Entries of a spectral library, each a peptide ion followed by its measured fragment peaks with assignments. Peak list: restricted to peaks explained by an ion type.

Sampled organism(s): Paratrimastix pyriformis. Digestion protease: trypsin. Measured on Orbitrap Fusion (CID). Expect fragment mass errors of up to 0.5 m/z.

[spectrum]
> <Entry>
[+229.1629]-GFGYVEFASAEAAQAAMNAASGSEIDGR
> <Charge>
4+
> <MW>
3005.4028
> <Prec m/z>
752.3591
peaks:
347.3 <281> [y3]
460.2 <518> [y4]
461.3 <153> [y4 iso1]
515.4 <678> [b7(2+)]
589.2 <303> [y5]
640.0 <178> [y13(2+)]
654.3 <231> [b4]
733.3 <1000> [y7]
734.5 <360> [y7 iso1]
739.8 <633> [y15(2+)]
774.9 <246> [y16(2+)]
810.6 <157> [y17(2+)]
820.3 <671> [y8]
821.3 <289> [y8 iso1]
864.9 <698> [b15(2+)]
875.0 <401> [y18(2+)]
882.4 <564> [b6]
883.5 <222> [b6 iso1]
891.4 <398> [y9]
892.4 <185> [y9 iso1]
900.3 <364> [b16(2+)]
954.1 <241> [y20(2+)]
966.4 <322> [b17(2+)]
1100.7 <194> [b8]
1101.7 <131> [b8 iso1]
P(correct): 0.99

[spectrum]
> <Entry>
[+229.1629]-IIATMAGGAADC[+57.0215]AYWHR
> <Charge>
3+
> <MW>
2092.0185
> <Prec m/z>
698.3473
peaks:
312.3 <231> [y2]
343.4 <87> [b1]
380.4 <177> [b5(2+)]
446.9 <551> [y6(2+)]
456.3 <104> [b2]
472.7 <1000> [b8(2+)]
498.2 <652> [y3]
499.2 <109> [y3 iso1]
504.2 <101> [y7(2+)]
508.3 <487> [b9(2+)]
527.4 <201> [b3]
539.8 <279> [y8(2+)]
543.8 <237> [b10(2+)]
575.3 <150> [y9(2+)]
584.4 <129> [y16(3+)]
592.2 <71> [b11-H2O(2+)]
601.2 <76> [b11(2+)]
603.9 <333> [y10(2+)]
610.4 <272> [b4-H2O]
628.4 <488> [b4]
629.4 <72> [b4 iso1]
632.3 <364> [y11(2+)]
661.3 <540> [y4]
662.4 <118> [y4 iso1]
667.9 <269> [y12(2+)]
692.3 <86> [precursor-H2O(3+)]
732.2 <397> [y5]
759.5 <629> [b5]
830.5 <490> [b6]
875.9 <181> [y16(2+)]
887.5 <305> [b7]
892.4 <521> [y6]
944.6 <325> [b8]
960.1 <399> [b16(2+)]
1007.5 <630> [y7]
1008.6 <159> [y7 iso1]
1015.5 <255> [b9]
1016.6 <85> [b9 iso1]
1078.5 <507> [y8]
1079.6 <139> [y8 iso1]
1086.6 <135> [b10]
1149.6 <93> [y9]
1201.7 <317> [b11]
1206.7 <111> [y10]
1263.6 <192> [y11]
P(correct): 0.99

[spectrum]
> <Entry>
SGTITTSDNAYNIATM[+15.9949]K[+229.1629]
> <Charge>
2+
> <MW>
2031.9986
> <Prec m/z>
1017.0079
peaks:
376.3 <305> [y1]
523.3 <169> [y2]
561.4 <208> [b6]
624.3 <347> [y3]
625.3 <99> [y3 iso1]
677.3 <99> [y4-H2O]
695.4 <1000> [y4]
696.4 <249> [y4 iso1]
763.2 <90> [b8]
808.4 <281> [y5]
838.2 <365> [y13(2+)]
922.5 <719> [y6]
923.6 <542> [y6 iso1]
930.4 <145> [b10-H2O]
931.5 <157> [b10-NH3]
948.5 <170> [b10]
1008.1 <107> [precursor-H2O(2+)]
1085.7 <432> [y7]
1094.5 <137> [b11-NH3]
1111.7 <148> [b11]
1112.6 <95> [b11 iso1]
1156.6 <153> [y8]
1270.9 <134> [y9]
1320.7 <115> [b13-H2O]
1338.8 <308> [b13]
1339.8 <251> [b13 iso1]
1385.7 <135> [y10]
1409.8 <129> [b14]
1410.8 <100> [b14 iso1]
1472.8 <220> [y11]
1493.7 <113> [b15-NH3]
1574.0 <88> [y12]
1640.7 <146> [b16-NH3]
P(correct): 0.99